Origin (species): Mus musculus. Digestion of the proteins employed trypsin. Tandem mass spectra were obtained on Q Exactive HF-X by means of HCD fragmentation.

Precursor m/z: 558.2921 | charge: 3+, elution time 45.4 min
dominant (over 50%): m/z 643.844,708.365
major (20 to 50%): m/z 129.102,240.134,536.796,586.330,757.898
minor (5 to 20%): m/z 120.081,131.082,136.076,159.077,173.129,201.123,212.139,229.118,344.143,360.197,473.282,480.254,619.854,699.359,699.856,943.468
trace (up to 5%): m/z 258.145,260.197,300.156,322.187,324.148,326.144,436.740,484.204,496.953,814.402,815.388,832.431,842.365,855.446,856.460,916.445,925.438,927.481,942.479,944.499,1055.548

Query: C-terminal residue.
R, that is, arginine.

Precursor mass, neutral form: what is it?
1671.854 Da. Working: subtract the proton mass 1.00728 from the m/z, then multiply by 3.

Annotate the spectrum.
mz,ion
360.197,y3
473.282,y4
436.740,y7++
480.254,y8++
536.796,y9++
586.330,y10++
643.844,y11++
708.365,y12++
757.898,y13++
159.077,b2
258.145,b3
855.446,y7-NH3
942.479,y8-NH3
699.359,y12-H2O++
699.856,y12-NH3++
240.134,b3-H2O
484.204,b5-H2O
131.082,a2
173.129,internal-TV-CO
201.123,internal-TV
229.118,internal-VE
344.143,internal-VED

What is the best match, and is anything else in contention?
- GTVEDVISRNEIQGR | 0.99

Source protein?
NF-kappa-B-repressing factor (Nkrf, Q8BY02), residues 525 to 539.

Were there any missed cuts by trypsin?
1: after R9.